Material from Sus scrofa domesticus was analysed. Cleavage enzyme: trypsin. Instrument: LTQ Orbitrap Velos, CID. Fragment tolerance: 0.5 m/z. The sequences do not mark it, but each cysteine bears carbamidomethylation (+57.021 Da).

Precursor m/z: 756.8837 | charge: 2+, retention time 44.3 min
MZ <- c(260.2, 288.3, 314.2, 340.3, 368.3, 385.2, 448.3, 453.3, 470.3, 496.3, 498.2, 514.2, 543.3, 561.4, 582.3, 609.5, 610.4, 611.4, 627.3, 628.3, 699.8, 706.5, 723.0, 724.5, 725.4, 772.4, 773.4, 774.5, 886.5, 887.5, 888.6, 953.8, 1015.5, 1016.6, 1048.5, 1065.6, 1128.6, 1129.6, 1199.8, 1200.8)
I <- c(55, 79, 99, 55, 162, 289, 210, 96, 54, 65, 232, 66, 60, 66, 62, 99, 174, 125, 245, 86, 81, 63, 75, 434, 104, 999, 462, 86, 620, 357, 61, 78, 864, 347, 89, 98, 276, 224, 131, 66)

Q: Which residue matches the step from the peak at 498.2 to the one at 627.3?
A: Measured gap 129.1 versus residue mass 129.0: a match to glutamate (E).

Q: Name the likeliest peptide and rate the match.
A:
- GGQAAIENPNLCLR: 99%

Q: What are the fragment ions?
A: y2 = 288.3; b4 = 314.2; b5-NH3 = 368.3; b5 = 385.2; y3 = 448.3; a6 = 470.3; b6 = 498.2; y4-H2O = 543.3; y4 = 561.4; b7-H2O = 609.5; b7-NH3 = 610.4; b7 = 627.3; b7+i = 628.3; y12(2+) = 699.8; b8-NH3 = 724.5; b8-NH3+i = 725.4; y6 = 772.4; y6+i = 773.4; y7 = 886.5; y7+i = 887.5; y8 = 1015.5; y8+i = 1016.6; b11-NH3 = 1048.5; b11 = 1065.6; y9 = 1128.6; y9+i = 1129.6; y10 = 1199.8; y10+i = 1200.8

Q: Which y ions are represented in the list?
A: y2, y3, y4, y6, y7, y8, y9, y10 and y12.